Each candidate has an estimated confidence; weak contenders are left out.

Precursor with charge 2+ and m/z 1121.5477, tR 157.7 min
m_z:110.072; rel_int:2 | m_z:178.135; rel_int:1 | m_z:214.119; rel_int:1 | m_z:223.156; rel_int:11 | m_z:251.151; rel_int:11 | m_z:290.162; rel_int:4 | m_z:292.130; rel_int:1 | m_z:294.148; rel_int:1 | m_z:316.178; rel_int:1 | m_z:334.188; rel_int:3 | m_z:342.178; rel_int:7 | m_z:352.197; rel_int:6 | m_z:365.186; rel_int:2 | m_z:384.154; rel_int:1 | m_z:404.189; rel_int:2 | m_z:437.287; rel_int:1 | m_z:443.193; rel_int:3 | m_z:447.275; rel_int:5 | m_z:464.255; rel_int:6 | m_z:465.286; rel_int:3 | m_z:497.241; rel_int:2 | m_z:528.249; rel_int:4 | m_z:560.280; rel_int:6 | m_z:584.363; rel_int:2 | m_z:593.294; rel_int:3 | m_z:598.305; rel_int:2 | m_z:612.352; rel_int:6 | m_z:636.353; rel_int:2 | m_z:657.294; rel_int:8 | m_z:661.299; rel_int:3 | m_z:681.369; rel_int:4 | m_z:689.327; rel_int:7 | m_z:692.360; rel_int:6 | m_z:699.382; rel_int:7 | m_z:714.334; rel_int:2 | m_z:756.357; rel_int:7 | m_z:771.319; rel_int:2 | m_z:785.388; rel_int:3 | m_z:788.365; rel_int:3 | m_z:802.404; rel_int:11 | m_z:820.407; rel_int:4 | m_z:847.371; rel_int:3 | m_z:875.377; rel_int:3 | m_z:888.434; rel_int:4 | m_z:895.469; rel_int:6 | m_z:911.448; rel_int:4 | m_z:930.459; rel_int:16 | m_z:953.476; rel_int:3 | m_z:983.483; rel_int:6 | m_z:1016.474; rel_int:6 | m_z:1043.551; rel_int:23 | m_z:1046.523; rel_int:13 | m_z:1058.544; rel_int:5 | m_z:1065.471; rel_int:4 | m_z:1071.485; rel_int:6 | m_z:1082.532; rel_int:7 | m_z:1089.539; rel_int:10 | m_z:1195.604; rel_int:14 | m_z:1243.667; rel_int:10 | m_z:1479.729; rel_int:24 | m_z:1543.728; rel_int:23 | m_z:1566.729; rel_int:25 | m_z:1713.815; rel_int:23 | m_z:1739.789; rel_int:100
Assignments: Imm-H 110.07; a_2 223.16; b_2 251.15; y_2 294.15; b_3-H2O 334.19; b_3 352.20; y_3 365.19; PDGN internal 384.15; a_4 437.29; b_4-H2O 447.28; b_4 465.29; y_4 528.25; y_5-CH4SO 593.29; b_11(2+) 598.31; b_5 612.35; y_5 657.29; b_6-H2O 681.37; y_6-CH4SO 692.36; b_6 699.38; y_6 756.36; b_8 911.45; b_16-H2O(2+) 930.46; y_8-CH4SO 983.48; b_10 1082.53; b_11 1195.60; y_13 1543.73; y_15-CH4SO 1713.82
Proposed sequence: HITIFSPDGNLYQVEYAM(+15.99)K
Confidence: 99%
Modified residues: oxidation on M18
Formula: C102H152N24O31S
Theoretical neutral mass: 2241.0776 Da
Error: +1.4 ppm
Share of listed intensity explained: 37%
Source protein: Proteasome subunit alpha type 6, putative (BN1205_102380, B9PPF2)
Position in protein: 13-31
Organism: Toxoplasma gondii
Residues the ladder does not order: H1-I2, P7-D8, G9-N10, Y12-Q13, M18-K19

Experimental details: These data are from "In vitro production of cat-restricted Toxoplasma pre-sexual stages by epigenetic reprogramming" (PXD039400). The study's record names Homo sapiens and Toxoplasma gondii RH. Sample conditions: strain: RH AP2XII-1 mAID / AP2XI-2 mAID; material: infected human foreskin fibroblast cells; genotype: AP2XII-1 and AP2XI-2 conditional double knockdown (auxin-inducible degron); treatment: indole-3-acetic acid (AP2 depletion); time: 48 h; medium: DMEM with 10% fetal bovine serum. enzyme=trypsin. Instrument = Q Exactive HF.